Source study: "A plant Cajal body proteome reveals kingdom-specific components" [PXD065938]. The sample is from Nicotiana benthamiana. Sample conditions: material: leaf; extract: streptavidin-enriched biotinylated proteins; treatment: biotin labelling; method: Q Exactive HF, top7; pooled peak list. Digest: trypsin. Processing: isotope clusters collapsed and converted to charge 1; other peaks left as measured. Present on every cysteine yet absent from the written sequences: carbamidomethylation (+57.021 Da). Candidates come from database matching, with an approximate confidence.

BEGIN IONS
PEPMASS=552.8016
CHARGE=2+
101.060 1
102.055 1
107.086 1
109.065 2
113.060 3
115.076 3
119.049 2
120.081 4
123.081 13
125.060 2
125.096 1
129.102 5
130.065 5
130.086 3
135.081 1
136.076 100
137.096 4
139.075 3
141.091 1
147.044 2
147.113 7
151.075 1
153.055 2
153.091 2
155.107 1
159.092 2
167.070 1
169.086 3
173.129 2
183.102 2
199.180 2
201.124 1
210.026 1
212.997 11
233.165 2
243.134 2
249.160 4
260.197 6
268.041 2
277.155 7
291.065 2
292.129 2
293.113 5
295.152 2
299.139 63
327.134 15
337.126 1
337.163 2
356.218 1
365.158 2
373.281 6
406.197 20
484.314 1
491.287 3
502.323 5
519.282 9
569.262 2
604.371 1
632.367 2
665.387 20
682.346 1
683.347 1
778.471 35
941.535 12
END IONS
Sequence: YYIYELLK
How sure: very strong, 99%
Modifications: none
Monoisotopic mass: 1103.5903 Da
Backbone bonds with an ion: 7 of 7
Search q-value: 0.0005
Observed mass: 1103.589 Da
Residues the ladder does not order: none
Assigned peaks: {"102.055": "imm. E", "129.102": "y_1-H2O", "130.086": "y_1-NH3", "136.076": "imm. Y", "147.113": "y_1", "243.134": "int(EL)", "249.160": "int(YI-CO)", "260.197": "y_2", "277.155": "int(YI)", "293.113": "int(YE)", "299.139": "a_2", "327.134": "b_2", "356.218": "int(ELL)", "373.281": "y_3", "406.197": "int(IYE)", "484.314": "y_4-H2O", "502.323": "y_4", "519.282": "int(IYEL)", "569.262": "int(YIYE)", "665.387": "y_5", "778.471": "y_6", "941.535": "y_7"}